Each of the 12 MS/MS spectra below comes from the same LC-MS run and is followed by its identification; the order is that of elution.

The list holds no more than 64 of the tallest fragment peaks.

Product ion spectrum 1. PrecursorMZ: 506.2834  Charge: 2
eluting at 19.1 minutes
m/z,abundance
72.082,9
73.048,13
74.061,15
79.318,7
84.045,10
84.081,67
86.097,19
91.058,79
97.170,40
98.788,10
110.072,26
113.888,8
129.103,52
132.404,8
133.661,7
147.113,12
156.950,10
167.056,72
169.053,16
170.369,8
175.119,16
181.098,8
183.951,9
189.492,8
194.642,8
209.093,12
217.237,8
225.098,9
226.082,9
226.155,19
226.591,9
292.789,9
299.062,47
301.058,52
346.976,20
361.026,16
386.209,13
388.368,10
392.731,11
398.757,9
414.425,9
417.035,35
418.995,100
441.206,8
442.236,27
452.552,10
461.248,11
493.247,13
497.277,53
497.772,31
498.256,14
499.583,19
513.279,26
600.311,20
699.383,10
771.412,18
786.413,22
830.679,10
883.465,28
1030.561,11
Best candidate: KPSVSPSPGR
Posterior probability: 0.99
Share of listed intensity explained: 26% | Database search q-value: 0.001
Peaks accounted for:
72.082,V immonium
84.081,K-NH3 immonium
175.119,y1
226.155,b2
442.236,y9 2+
497.277,precursor-H2O 2+
497.772,precursor-NH3 2+
513.279,y5
600.311,y6
699.383,y7
786.413,y8
883.465,y9

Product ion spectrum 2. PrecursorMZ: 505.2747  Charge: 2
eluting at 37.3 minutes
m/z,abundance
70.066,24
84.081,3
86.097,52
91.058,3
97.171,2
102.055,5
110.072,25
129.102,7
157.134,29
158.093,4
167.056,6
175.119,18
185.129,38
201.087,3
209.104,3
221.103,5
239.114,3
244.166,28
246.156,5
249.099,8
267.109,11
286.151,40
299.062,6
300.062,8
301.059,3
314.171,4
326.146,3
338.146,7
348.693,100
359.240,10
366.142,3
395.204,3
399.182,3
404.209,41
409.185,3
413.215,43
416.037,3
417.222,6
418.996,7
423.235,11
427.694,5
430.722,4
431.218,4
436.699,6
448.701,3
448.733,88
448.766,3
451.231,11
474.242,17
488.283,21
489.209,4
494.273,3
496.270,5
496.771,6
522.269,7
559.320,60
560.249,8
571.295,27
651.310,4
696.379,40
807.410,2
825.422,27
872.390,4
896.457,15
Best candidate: IAEHAELAR
Posterior probability: 0.99
Share of listed intensity explained: 74% | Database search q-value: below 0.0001
Peaks accounted for:
86.097,L/I immonium
102.055,E immonium
110.072,H immonium
157.134,a2
158.093,y1-NH3
175.119,y1
185.129,b2
201.087,int AE
209.104,int HA
239.114,int EH-CO
246.156,y2
249.099,int EH-H2O
267.109,int EH
314.171,b3
338.146,int AEH
348.693,y6 2+
359.240,y3
404.209,y7-H2O 2+
409.185,int AEHA
413.215,y7 2+
423.235,a4
448.733,y8 2+
451.231,b4
488.283,y4
494.273,a5
496.270,precursor-H2O 2+
496.771,precursor-H2O 2+ iso1
522.269,b5
559.320,y5
651.310,b6
696.379,y6
807.410,y7-H2O
825.422,y7
896.457,y8

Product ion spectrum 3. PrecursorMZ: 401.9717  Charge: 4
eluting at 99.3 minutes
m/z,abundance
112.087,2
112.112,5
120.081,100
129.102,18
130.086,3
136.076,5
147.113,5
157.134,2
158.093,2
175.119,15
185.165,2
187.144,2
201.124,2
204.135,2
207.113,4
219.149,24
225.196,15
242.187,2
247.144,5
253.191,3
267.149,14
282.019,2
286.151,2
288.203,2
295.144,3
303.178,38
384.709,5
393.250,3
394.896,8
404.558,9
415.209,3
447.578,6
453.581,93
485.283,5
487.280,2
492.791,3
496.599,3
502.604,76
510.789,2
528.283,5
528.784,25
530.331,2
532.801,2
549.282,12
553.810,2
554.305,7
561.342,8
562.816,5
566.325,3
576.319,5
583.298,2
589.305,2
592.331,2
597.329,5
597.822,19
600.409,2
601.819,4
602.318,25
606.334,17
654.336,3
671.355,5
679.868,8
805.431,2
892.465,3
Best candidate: VFFSSIRPPRDQR
Posterior probability: 0.99
Share of listed intensity explained: 69% | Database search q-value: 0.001
Peaks accounted for:
112.087,R-NH3 immonium
120.081,F immonium
158.093,y1-NH3
175.119,y1
201.124,int SI
219.149,a2
247.144,b2
267.149,int FF-CO
286.151,y2-NH3
295.144,int FF
303.178,y2
384.709,y6 2+
404.558,y10 3+
453.581,y11 3+
502.604,y12 3+
510.789,y8-NH3 2+
553.810,y9-H2O 2+
554.305,y9-NH3 2+
562.816,y9 2+
597.329,y10-H2O 2+
597.822,y10-NH3 2+
606.334,y10 2+
654.336,y5-NH3
671.355,y5
679.868,y11 2+

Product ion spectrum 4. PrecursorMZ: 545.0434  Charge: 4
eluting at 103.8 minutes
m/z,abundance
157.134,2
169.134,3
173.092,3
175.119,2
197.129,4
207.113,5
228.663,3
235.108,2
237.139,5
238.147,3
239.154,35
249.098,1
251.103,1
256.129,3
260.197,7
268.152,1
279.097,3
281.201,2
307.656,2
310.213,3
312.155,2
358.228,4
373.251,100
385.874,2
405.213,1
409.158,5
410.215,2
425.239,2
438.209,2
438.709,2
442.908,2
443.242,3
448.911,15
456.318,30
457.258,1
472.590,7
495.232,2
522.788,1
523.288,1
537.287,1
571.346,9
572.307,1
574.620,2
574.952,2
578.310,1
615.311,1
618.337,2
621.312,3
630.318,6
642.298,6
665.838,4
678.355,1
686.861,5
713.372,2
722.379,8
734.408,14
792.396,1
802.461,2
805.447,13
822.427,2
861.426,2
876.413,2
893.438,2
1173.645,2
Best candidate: TAQHGFPHKPSALAYDPVLK
Posterior probability: 0.99
Share of listed intensity explained: 37% | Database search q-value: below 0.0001
Peaks accounted for:
173.092,b2
228.663,y4 2+
256.129,int PSA
260.197,y2
310.213,int PVL
312.155,int DPV
410.215,a4
425.239,int DPVL
438.209,b4
438.709,b8 2+
456.318,y4
495.232,b5
571.346,y5
574.620,b16 3+
574.952,b16 3+ iso1
618.337,int PHKPSA
621.312,b12-H2O 2+
630.318,b12 2+
642.298,b6
686.861,b13 2+
713.372,b14-H2O 2+
722.379,b14 2+
734.408,y6
805.447,y7
861.426,b16 2+
876.413,b8
1173.645,y11

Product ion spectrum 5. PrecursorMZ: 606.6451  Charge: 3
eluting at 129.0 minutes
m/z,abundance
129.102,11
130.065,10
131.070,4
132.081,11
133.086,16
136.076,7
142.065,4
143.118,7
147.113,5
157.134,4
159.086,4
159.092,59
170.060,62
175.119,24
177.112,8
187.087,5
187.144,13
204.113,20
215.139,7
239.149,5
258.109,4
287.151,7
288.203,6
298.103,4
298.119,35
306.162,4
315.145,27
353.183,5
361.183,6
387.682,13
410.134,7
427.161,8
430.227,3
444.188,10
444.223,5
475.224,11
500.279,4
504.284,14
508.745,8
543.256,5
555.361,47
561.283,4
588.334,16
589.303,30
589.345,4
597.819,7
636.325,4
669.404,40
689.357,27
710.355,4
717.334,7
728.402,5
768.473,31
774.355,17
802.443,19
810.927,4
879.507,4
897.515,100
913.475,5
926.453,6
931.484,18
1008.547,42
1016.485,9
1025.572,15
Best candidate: M(+15.99)RDAVQGLELTLNGER
Posterior probability: 0.99
Share of listed intensity explained: 18% | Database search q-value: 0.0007
Peaks accounted for:
175.119,y1
361.183,y3
387.682,b7 2+
444.223,b8 2+
475.224,y4
508.745,b9 2+
689.357,y6
710.355,b7-CH4SO
717.334,b6
774.355,b7
802.443,y7
913.475,y8-H2O
931.484,y8
1016.485,b9

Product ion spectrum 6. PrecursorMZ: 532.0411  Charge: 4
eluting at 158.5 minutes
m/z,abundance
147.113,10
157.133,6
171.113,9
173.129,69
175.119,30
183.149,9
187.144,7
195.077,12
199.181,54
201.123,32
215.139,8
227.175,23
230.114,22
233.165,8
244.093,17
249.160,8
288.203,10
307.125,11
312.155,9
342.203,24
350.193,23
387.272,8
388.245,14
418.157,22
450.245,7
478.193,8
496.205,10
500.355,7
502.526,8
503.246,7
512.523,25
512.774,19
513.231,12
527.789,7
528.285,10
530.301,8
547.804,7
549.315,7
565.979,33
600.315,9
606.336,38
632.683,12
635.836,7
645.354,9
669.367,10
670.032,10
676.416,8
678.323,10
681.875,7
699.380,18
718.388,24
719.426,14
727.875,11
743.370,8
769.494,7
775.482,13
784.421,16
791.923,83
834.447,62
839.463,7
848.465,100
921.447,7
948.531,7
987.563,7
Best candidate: TQSILFERYPDVLRPYK
Posterior probability: 0.99
Share of listed intensity explained: 33% | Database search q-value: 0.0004
Peaks accounted for:
147.113,y1
230.114,b2
312.155,int PDV
388.245,y6 2+
527.789,precursor-NH3 4+
528.285,y12 3+
565.979,y13 3+
632.683,y15 3+
645.354,y10-NH3 2+
676.416,y5
718.388,y11 2+
775.482,y6
791.923,y12 2+
839.463,y13-H2O 2+
848.465,y13 2+
948.531,y15 2+
987.563,y8

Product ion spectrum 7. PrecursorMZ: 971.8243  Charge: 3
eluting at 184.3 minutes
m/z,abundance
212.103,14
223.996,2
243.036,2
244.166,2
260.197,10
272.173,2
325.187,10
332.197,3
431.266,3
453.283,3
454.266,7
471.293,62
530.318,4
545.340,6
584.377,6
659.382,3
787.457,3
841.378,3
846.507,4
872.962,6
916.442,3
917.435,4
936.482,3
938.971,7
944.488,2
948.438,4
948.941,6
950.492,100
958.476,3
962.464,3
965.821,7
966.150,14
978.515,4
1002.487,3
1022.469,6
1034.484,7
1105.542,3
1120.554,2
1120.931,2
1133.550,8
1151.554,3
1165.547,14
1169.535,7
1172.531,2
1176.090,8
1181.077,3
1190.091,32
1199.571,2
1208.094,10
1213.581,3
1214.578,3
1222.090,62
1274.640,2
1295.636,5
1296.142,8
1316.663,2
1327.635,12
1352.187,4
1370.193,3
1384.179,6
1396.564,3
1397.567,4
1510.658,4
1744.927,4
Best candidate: RM(+15.99)QQEFSVFPNSETVRDYVIPNLK
Posterior probability: 0.90
Share of listed intensity explained: 67% | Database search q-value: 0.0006
Peaks accounted for:
212.103,int PN
260.197,y2
325.187,int IPN
453.283,y4-H2O
454.266,y4-NH3
471.293,y4
584.377,y5
659.382,y11 2+
846.507,y7
872.962,y15 2+
950.492,precursor-CH4SO 3+
958.476,b8-CH4SO
965.821,precursor-H2O 3+
966.150,precursor-NH3 3+
1022.469,b8
1034.484,b17 2+
1105.542,b9-CH4SO
1165.547,b19 2+
1169.535,b9
1213.581,b20-NH3 2+
1222.090,b20 2+
1327.635,b22 2+
1384.179,b23 2+
1744.927,y15

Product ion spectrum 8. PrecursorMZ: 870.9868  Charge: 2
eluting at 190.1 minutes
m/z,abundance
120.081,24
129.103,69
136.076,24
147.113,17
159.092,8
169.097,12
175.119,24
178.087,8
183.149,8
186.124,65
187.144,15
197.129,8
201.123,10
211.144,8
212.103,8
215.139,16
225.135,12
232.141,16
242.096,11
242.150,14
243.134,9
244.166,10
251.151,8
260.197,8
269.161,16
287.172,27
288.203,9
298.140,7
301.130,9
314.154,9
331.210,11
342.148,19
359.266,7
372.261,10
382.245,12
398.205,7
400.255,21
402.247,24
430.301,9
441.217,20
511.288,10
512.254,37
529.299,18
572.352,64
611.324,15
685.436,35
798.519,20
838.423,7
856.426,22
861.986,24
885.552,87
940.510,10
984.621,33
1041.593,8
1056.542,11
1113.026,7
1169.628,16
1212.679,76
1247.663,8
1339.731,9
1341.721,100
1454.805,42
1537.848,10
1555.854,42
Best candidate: GKTIEC(+125.05)VSLIGLAVGR
Posterior probability: 0.99
Share of listed intensity explained: 69% | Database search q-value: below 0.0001
Peaks accounted for:
169.097,b2-NH3
175.119,y1
186.124,b2
187.144,int TI-CO
197.129,int TI-H2O
201.123,int SL
215.139,int TI
232.141,y2
242.150,int GLA
243.134,int IE
269.161,b3-H2O
287.172,b3
331.210,y3
372.261,a4
382.245,b4-H2O
400.255,b4
402.247,y4
511.288,b5-H2O
529.299,b5
572.352,y6
685.436,y7
798.519,y8
856.426,b7
861.986,precursor-H2O 2+
885.552,y9
984.621,y10
1056.542,b9
1169.628,b10
1212.679,y11
1339.731,b12
1341.721,y12
1454.805,y13
1537.848,y14-H2O
1555.854,y14

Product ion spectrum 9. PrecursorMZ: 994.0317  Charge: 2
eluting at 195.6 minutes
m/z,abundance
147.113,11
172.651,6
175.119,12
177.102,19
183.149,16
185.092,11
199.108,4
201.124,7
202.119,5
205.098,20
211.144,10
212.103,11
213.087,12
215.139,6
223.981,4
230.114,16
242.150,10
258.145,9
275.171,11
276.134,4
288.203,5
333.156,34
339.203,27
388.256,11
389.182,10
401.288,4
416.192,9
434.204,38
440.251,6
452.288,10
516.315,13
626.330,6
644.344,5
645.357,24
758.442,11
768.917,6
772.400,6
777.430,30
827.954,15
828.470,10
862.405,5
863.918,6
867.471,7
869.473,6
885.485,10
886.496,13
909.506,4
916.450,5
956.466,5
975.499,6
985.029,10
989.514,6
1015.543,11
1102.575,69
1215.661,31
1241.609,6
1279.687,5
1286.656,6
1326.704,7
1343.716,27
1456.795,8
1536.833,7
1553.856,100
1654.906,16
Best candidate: GFQTPIQISEQIEQLQK
Posterior probability: 0.99
Share of listed intensity explained: 84% | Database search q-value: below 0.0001
Peaks accounted for:
147.113,y1
177.102,a2
183.149,int PI-CO
199.108,int TP
201.124,int IS
202.119,int QT-CO
205.098,b2
211.144,int PI
212.103,int QT-H2O
230.114,int QT
242.150,int IQ
258.145,y2-NH3
275.171,y2
276.134,int FQ
333.156,b3
339.203,int PIQ
388.256,y3
416.192,b4-H2O
434.204,b4
440.251,int QTPI
452.288,int PIQI
516.315,y4
626.330,b6-H2O
644.344,b6
645.357,y5
758.442,y6
768.917,y13-NH3 2+
772.400,b7
777.430,y13 2+
827.954,y14 2+
867.471,b8-H2O
869.473,y7-NH3
885.485,b8
886.496,y7
985.029,precursor-H2O 2+
1015.543,y8
1102.575,y9
1215.661,y10
1343.716,y11
1456.795,y12
1536.833,y13-NH3
1553.856,y13
1654.906,y14

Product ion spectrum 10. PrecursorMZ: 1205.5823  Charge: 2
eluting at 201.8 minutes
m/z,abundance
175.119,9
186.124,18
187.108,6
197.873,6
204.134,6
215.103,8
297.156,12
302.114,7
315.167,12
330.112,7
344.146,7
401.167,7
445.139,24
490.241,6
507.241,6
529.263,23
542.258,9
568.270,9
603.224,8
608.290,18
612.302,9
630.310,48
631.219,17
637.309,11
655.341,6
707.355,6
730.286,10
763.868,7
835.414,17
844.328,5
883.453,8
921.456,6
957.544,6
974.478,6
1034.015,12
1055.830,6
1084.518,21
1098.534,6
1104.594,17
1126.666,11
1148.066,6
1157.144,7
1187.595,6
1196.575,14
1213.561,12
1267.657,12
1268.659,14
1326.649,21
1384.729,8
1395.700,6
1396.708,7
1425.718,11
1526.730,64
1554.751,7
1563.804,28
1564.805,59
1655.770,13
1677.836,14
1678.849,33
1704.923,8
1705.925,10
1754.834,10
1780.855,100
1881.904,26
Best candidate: DVEGKTPEEVIEYNAVFWER
Posterior probability: 0.99
Share of listed intensity explained: 45% | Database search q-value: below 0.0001
Peaks accounted for:
175.119,y1
186.124,int GK
187.108,a2
215.103,b2
297.156,int EGK-H2O
315.167,int EGK
344.146,b3
401.167,b4
490.241,y3
529.263,b5
612.302,b6-H2O
630.310,b6
637.309,y4
921.456,y7
1034.015,y17 2+
1084.518,b10
1098.534,y18 2+
1148.066,y19 2+
1196.575,precursor-H2O 2+
1213.561,y9
1326.649,b12
1425.718,y11
1554.751,y12
1780.855,y14
1881.904,y15
Looks chimeric with: GQQVEIVEPPTAGEPDFC(+125.05)LVR, 2+, precursor 1205.09. Ions: b5 542.258, b6 655.341, b8 883.453, y7 974.478, y13 1526.730, y14 1655.770, y15 1754.834

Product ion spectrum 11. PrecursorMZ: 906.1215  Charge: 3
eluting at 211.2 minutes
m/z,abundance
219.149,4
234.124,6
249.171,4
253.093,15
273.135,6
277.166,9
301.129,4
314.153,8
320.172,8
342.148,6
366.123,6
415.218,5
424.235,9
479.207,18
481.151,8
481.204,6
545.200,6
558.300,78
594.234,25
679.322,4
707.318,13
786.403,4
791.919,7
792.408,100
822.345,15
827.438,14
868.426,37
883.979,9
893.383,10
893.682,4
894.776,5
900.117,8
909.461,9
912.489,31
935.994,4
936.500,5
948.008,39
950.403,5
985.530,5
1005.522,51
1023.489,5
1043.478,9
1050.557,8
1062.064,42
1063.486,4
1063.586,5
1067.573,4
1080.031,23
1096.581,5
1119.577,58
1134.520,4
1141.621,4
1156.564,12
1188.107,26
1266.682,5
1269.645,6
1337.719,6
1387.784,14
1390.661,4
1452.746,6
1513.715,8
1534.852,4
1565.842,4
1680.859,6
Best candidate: IC(+125.05)HDLDAGLAALQQALERDPANTR
Posterior probability: 0.90
Share of listed intensity explained: 76% | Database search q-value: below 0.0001
Peaks accounted for:
253.093,int HD
314.153,a2
342.148,b2
366.123,int C(+125.05)H
415.218,y7 2+
479.207,b3
481.151,int C(+125.05)HD
481.204,int HDLD
558.300,y5
594.234,b4
679.322,a5
707.318,b5
791.919,y14 2+
792.408,y22 3+
822.345,b6
827.438,y15 2+
868.426,y23 3+
883.979,y16 2+
893.383,b7
900.117,precursor-H2O 3+
912.489,y17 2+
948.008,y18 2+
950.403,b8
1005.522,y19 2+
1062.064,y20 2+
1063.486,b9
1080.031,b19 2+
1119.577,y21 2+
1134.520,b10
1188.107,y22 2+

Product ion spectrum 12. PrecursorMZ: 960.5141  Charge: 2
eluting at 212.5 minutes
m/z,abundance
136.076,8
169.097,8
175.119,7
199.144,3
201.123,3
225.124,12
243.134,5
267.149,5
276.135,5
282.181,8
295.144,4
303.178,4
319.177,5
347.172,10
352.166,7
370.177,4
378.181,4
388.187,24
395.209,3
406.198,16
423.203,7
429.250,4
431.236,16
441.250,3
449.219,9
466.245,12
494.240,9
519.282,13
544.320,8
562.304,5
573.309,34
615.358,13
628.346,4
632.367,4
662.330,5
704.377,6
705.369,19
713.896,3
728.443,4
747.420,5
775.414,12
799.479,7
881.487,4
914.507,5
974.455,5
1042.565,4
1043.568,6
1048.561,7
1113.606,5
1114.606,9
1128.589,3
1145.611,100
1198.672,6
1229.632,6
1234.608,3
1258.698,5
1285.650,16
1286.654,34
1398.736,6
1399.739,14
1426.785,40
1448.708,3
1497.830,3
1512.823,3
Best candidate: FFGAAPALPPFVPGTFQR
Posterior probability: 0.99
Share of listed intensity explained: 52% | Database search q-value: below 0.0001
Peaks accounted for:
169.097,int AP
175.119,y1
267.149,a2
276.135,int FQ
282.181,int PAL
295.144,b2
303.178,y2
347.172,int FGAA
352.166,b3
395.209,a4
423.203,b4
441.250,int PPFV
466.245,a5
494.240,b5
573.309,y10 2+
662.330,b7
705.369,y6
713.896,y13 2+
747.420,a8
775.414,b8
1048.561,y9
1128.589,y10-NH3
1145.611,y10
1258.698,y11
1426.785,y13
1497.830,y14

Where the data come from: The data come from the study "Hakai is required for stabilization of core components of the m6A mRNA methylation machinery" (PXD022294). The sample was sourced from Drosophila melanogaster. Sample conditions: strain: S2R+; material: cells; genotype: control knockdown (lacZ dsRNA). The sample was digested using trypsin. How were the spectra acquired? On Q Exactive Plus, using HCD.